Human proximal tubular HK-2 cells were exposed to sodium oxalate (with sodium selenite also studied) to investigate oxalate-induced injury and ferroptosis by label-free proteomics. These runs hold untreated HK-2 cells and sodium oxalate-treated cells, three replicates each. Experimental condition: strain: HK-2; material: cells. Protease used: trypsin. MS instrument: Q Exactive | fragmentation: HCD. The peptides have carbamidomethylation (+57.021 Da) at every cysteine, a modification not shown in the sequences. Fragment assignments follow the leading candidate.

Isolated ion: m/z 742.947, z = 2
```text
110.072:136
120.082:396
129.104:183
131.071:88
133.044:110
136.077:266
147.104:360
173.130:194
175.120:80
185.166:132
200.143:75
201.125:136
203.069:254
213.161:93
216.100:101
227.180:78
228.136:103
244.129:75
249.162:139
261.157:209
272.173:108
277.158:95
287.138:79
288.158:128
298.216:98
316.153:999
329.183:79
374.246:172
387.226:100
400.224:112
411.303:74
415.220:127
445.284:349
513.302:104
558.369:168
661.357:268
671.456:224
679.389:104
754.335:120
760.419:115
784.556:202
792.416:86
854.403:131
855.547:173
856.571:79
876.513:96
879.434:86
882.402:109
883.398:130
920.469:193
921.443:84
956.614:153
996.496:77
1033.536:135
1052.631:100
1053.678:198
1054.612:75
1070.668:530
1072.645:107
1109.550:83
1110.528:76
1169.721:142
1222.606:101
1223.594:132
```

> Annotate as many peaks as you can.
261.157 is y2 +NK | 374.246 is y3 +L | 445.284 is y4 +A | 558.369 is y5 +I | 671.456 is y6 +L | 956.614 is y9 +TAI | 1070.668 is y10 +N | 1169.721 is y11 +V | 203.069 is b2 +SD | 316.153 is b3 +L | 415.220 is b4 +V | 129.104 is y1-H2O | 244.129 is y2-NH3 | 1052.631 is y10-H2O | 288.158 is a3 | 387.226 is a4 | 287.138 is NTA internal | 298.216 is AIL internal | 400.224 is NTAI internal | 411.303 is AILI internal

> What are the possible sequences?
1. SDLVNTAILIALNK	99%

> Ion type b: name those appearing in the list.
b2, b3 and b4.

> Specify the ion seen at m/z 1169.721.
The signal at m/z 1169.721 is annotated y11: the last 11 residues (VNTAILIALNK), charge 1+.

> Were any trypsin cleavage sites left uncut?
Missed sites: 0.

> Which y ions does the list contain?
y2, y3, y4, y5, y6, y9, y10 and y11.